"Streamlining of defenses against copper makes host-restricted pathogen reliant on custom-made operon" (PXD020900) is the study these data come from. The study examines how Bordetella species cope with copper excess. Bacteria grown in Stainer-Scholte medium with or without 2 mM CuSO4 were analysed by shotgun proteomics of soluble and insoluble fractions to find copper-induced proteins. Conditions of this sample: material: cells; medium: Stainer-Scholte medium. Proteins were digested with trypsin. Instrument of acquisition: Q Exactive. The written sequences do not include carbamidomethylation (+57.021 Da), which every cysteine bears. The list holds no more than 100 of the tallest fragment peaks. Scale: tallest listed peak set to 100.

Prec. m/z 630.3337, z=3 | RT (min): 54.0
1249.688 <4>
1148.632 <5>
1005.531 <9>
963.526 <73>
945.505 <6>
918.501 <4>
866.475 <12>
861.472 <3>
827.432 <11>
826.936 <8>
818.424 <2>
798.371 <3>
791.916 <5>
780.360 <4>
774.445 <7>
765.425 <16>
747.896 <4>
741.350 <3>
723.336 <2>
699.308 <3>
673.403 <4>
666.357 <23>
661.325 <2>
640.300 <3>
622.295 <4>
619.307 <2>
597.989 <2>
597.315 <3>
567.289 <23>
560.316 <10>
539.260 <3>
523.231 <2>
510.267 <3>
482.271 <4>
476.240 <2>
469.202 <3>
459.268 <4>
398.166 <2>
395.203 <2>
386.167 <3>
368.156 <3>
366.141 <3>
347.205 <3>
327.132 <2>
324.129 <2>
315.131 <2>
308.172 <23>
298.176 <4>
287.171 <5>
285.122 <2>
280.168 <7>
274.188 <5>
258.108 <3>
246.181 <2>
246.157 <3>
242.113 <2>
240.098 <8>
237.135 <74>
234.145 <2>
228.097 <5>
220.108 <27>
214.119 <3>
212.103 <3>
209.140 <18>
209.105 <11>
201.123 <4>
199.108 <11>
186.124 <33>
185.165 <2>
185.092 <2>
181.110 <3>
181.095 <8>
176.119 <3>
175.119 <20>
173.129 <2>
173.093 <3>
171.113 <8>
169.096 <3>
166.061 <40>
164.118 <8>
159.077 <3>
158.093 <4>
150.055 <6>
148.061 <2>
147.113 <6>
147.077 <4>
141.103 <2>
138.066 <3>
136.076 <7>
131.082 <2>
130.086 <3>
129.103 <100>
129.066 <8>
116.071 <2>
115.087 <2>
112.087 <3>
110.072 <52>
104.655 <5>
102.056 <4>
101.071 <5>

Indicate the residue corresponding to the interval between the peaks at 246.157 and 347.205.
The residue matching the gap of 101.048 is threonine (T), residue mass 101.048.

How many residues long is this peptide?
19 residues in total.

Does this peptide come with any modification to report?
The answer is no.

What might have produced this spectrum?
VHASSGTTGKPTVVGYTAR (99%)

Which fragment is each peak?
110.072 (imm. H) | 112.087 (imm. R-17) | 131.082 (int. AS-28) | 136.076 (imm. Y) | 158.093 (y1-17) | 159.077 (int. AS) | 171.113 (int. PT-28) | 173.093 (int. TA) | 173.129 (int. TV-28) | 175.119 (y1) | 181.095 (int. PT-18) | 181.110 (int. HA-28) | 186.124 (int. GK) | 199.108 (int. PT) | 201.123 (int. TV) | 209.105 (int. HA) | 209.140 (a2) | 237.135 (b2) | 246.157 (y2) | 280.168 (int. PTV-18) | 287.171 (int. TGK) | 298.176 (int. PTV) | 308.172 (b3) | 347.205 (y3) | 395.203 (b4) | 482.271 (y9^2) | 510.267 (y4) | 539.260 (b6) | 567.289 (y5) | 597.315 (y18^3) | 622.295 (b7-18) | 640.300 (b7) | 666.357 (y6) | 723.336 (b8-18) | 741.350 (b8) | 747.896 (y15^2) | 765.425 (y7) | 780.360 (b9-18) | 798.371 (b9) | 818.424 (y17-17^2) | 826.936 (y17^2) | 827.432 (y17^2 M+1) | 866.475 (y8) | 945.505 (y9-18) | 963.526 (y9) | 1148.632 (y11) | 1249.688 (y12)